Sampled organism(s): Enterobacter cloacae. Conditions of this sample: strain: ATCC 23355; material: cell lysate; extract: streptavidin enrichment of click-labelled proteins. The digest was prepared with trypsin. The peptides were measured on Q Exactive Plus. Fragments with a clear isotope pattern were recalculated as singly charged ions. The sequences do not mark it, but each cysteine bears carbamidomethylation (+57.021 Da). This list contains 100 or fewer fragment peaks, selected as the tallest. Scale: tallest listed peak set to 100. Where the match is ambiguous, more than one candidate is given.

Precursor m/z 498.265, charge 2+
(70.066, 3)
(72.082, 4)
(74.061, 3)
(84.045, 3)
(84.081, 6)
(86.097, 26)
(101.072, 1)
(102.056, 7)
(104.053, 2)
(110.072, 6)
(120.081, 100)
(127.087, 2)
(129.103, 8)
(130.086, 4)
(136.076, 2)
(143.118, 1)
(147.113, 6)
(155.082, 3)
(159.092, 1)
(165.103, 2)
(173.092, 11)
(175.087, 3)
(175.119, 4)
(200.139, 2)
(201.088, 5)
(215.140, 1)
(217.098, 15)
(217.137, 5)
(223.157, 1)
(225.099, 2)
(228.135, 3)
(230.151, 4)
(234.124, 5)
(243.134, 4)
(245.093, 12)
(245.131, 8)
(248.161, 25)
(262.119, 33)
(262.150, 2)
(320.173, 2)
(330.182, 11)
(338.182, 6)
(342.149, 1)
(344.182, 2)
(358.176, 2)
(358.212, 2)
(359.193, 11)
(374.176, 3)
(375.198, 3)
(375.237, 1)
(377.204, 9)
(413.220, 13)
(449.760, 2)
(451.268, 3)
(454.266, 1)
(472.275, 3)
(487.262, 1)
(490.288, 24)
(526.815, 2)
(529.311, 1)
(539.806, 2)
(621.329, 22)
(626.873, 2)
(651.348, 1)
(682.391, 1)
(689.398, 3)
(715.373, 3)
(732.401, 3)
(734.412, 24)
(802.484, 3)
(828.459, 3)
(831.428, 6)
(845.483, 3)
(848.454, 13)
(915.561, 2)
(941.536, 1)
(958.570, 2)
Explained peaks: 147.113 (y1), 248.161 (y2), 377.204 (y3), 490.288 (y4), 621.329 (y5), 734.412 (y6), 848.454 (y7), 262.119 (b2), 129.103 (y1-18), 130.086 (y1-17), 230.151 (y2-18), 359.193 (y3-18), 472.275 (y4-18), 831.428 (y7-17), 245.093 (b2-17), 358.176 (b3-17), 234.124 (a2), 200.139 (internal-NL-28), 215.140 (internal-LE-28), 217.137 (internal-LM-28), 228.135 (internal-NL), 243.134 (internal-LE), 245.131 (internal-LM), 344.182 (internal-LET), 374.176 (internal-MLE), 487.262 (internal-LMLE), 74.061 (immonium T), 84.045 (immonium E-18), 84.081 (immonium K-17), 86.097 (immonium L/I), 102.056 (immonium E), 104.053 (immonium M), 120.081 (immonium F)
Possible peptides:
  FNLMLETK - 99%
Elemental formula: C45H74N10O13S | Monoisotopic mass: 994.5158 Da | Bond coverage: 7 of 7 | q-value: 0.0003 | Neutral mass: 994.515 Da | Residues the ladder does not order: none